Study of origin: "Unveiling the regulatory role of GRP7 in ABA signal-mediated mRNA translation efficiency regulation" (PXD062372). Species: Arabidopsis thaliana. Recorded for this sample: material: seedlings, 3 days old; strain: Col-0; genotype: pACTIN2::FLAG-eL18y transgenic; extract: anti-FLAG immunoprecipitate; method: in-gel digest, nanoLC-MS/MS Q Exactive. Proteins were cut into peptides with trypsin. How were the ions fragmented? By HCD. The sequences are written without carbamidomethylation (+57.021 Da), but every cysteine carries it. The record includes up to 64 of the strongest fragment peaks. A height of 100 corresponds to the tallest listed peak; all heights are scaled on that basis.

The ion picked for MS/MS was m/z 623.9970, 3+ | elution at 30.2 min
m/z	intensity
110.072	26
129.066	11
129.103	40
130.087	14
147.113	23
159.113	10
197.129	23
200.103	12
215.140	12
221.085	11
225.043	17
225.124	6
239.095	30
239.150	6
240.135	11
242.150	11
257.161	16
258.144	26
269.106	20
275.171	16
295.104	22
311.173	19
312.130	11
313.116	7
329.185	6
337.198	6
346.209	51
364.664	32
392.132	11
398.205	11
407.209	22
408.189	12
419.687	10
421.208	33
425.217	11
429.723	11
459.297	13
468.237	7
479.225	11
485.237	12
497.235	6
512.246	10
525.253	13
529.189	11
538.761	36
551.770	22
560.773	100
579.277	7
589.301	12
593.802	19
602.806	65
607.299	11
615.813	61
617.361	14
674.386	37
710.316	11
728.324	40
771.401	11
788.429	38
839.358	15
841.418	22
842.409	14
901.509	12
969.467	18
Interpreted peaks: imm H 110.07; y1-H2O 129.10; y1-NH3 130.09; y1 147.11; y2-H2O 257.16; y2-NH3 258.14; y2 275.17; y3-NH3 329.19; b3 337.20; y3 346.21; b6++ 364.66; int(MME) 392.13; b7++ 421.21; y4 459.30; b4 468.24; b8++ 485.24; int(HMME) 529.19; y6 617.36; y7 674.39; b6-H2O 710.32; b6 728.32; y8-NH3 771.40; y8 788.43; b7 841.42; y9 901.51; b8 969.47
Proposed sequence: KAHMMEIQINGGTIAQK
Assignment confidence: probable
Next best: nothing close
Molecular formula: C79H136N24O24S2
Error: +4.9 ppm
Backbone bonds with an ion: 12 of 16
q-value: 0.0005
Observed mass: 1868.969 Da